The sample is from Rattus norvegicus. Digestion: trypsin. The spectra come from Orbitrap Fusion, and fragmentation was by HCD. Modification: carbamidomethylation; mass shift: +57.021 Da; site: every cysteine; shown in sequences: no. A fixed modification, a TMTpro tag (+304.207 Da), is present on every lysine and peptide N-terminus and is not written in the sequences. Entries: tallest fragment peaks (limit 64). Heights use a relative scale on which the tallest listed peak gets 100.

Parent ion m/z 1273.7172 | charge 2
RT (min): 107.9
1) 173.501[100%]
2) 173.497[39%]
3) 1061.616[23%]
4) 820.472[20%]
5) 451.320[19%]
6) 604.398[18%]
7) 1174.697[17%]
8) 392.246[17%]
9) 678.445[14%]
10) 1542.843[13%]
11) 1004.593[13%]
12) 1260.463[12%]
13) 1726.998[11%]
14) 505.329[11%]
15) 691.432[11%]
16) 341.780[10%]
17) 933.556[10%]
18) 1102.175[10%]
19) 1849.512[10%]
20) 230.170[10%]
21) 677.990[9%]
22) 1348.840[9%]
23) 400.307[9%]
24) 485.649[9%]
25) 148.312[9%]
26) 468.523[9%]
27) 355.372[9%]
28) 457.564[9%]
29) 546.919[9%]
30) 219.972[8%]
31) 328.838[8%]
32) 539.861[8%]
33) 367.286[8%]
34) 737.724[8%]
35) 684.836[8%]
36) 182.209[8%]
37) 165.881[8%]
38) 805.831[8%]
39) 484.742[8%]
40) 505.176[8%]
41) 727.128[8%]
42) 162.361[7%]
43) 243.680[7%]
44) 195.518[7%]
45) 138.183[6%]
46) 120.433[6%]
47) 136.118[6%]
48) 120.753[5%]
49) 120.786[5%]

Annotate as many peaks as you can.
451.32 = y1; 678.45 = y3; 1542.84 = y11; 392.25 = b1; 505.33 = b2; 604.40 = b3; 691.43 = b4; 820.47 = b5; 933.56 = b6; 1004.59 = b7; 1061.62 = b8; 1174.70 = b9

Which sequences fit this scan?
{"SIVSELAGLLSAMEYVQK": "confident, 99%"}

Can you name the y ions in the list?
y1, y3 and y11.

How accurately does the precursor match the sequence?
Since the calculated m/z is 1273.7234, the error works out to -4.9 ppm.